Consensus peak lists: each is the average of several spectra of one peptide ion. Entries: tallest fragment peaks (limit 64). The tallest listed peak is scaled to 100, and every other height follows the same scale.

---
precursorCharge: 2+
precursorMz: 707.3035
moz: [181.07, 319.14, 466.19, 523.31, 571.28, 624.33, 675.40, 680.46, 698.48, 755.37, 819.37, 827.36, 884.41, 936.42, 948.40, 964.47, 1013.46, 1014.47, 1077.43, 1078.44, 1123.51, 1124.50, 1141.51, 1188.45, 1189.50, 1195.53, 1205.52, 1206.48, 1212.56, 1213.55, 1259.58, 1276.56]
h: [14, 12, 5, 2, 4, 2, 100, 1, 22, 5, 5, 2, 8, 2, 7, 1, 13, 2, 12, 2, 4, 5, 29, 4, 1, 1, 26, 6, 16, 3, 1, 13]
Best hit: HAQEEMTHM(ox)QR
Match confidence: 0.75
Runners-up: HAQEEM(ox)THMQR (0.25)
Positional isomers that this scan does not fully resolve.
Peak labels for the first candidate: {"181.07": "a2", "319.14": "b3-H2O", "466.19": "b4", "698.48": "parent-H2O++", "819.37": "y6", "827.36": "b7", "936.42": "a8", "948.40": "y7", "964.47": "b8", "1077.43": "y8", "1078.44": "y8 M+1", "1188.45": "y9-NH3", "1189.50": "y9-NH3 M+1", "1205.52": "y9", "1206.48": "y9 M+1", "1259.58": "y10-NH3", "1276.56": "y10"}

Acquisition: The biological source of the sample is Escherichia coli. Fragmented using HCD. MS2 resolution: low (0.5 m/z tolerance).